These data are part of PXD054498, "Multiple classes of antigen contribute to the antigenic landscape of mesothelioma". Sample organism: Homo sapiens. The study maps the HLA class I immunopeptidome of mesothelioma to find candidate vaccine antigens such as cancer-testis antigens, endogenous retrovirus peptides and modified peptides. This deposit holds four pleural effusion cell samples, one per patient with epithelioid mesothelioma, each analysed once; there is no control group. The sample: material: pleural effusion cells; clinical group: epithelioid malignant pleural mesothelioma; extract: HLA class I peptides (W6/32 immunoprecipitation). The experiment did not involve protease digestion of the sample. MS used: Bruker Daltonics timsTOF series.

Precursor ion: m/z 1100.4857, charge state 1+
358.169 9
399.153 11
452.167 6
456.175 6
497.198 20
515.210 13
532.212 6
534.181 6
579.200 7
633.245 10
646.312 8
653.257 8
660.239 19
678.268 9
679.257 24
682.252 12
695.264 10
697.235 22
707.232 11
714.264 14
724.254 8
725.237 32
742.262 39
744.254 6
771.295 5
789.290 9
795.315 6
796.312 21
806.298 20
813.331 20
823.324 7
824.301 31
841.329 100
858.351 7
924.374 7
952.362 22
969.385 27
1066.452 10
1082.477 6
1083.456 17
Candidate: YYEDGNVQL [99%]
Modifications: none; Chemical formula: C49H69N11O18; Calculated monoisotopic mass: 1099.4822 Da; Share of listed intensity explained: 52%; Backbone bonds with an ion: 4 of 8; Neutral mass: 1099.478 Da
Identified fragments:
456.175 b3
714.264 a6
724.254 b6-H2O
725.237 b6-NH3
742.262 b6
813.331 a7
823.324 b7-H2O
824.301 b7-NH3
841.329 b7
952.362 b8-NH3
969.385 b8
1082.477 p-H2O
1083.456 p-NH3